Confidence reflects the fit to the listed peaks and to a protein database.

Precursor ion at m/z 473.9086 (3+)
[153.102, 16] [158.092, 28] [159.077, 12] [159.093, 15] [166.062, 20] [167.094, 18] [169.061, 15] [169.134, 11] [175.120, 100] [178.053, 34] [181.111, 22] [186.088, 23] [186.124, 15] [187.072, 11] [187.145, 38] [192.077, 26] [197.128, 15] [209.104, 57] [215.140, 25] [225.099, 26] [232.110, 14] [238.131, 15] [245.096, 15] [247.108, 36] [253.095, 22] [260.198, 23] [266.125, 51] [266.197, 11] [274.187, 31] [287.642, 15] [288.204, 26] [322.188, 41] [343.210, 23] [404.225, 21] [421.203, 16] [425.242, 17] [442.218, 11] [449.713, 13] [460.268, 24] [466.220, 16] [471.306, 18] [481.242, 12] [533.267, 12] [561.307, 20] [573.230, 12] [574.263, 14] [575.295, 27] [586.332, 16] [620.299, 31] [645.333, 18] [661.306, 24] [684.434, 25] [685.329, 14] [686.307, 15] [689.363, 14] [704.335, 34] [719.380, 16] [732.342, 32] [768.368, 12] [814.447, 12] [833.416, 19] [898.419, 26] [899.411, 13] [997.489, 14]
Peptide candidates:
- AHTLVGHEDWVR [98%]
Modified residues: none | Error: -1.1 ppm | Backbone bonds with an ion: 9 of 11 | Species: Bombyx mori | Precursor neutral mass: 1418.704 Da | Residues whose order the peaks leave open: A1-H2, T3-L4
Peak identities:
175.120,y1
209.104,b2
704.335,y5
274.187,y2
158.092,y1-NH3
575.295,y4
898.419,y7
460.268,y3
181.111,a2
421.203,y6++
159.093,imm(W)
997.489,y8
449.713,y7++

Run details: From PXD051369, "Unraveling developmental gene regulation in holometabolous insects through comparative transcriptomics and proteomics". Origin (species): Bombyx mori. Recorded for this sample: material: whole animal; time: egg, freshly laid (white); stage: egg. The protease here was trypsin. The instrument was Orbitrap Exploris 480, and the fragmentation method was HCD.